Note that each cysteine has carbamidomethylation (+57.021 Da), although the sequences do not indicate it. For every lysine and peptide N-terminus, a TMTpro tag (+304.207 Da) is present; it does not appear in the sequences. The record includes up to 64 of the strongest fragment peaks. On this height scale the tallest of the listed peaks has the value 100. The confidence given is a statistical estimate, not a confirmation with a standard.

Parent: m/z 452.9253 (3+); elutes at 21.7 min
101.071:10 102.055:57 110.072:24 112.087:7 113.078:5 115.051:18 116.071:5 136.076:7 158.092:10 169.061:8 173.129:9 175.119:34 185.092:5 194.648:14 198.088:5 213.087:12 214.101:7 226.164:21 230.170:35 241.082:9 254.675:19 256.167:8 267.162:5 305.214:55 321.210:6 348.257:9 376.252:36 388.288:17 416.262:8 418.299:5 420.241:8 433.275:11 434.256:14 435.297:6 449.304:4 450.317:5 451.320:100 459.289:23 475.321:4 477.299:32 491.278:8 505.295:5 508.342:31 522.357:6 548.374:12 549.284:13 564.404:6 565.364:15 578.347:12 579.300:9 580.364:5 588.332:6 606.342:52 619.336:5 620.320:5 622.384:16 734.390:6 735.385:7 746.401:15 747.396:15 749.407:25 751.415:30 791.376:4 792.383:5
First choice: ATEEGGGK
Confidence: 0.99
Mods: only the fixed ones | Chemical formula: C45[13C]14H99N11[15N]4O20 | Bonds covered: 7 of 7 | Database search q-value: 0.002
Annotated peaks:
102.055 E immonium
115.051 GG internal
226.164 y1++
254.675 y2++
305.214 whole tag
348.257 a1+
376.252 b1+
449.304 a2+
451.320 y1+
459.289 b2-H2O+
477.299 b2+
508.342 y2+
565.364 y3+
578.347 a3+
588.332 b3-H2O+
606.342 b3+
622.384 y4+
735.385 b4+

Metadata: Species: Arabidopsis thaliana. The sample: material: seedlings; medium: MS solid medium. Digestion enzyme: trypsin. Acquired on Q Exactive HF with HCD.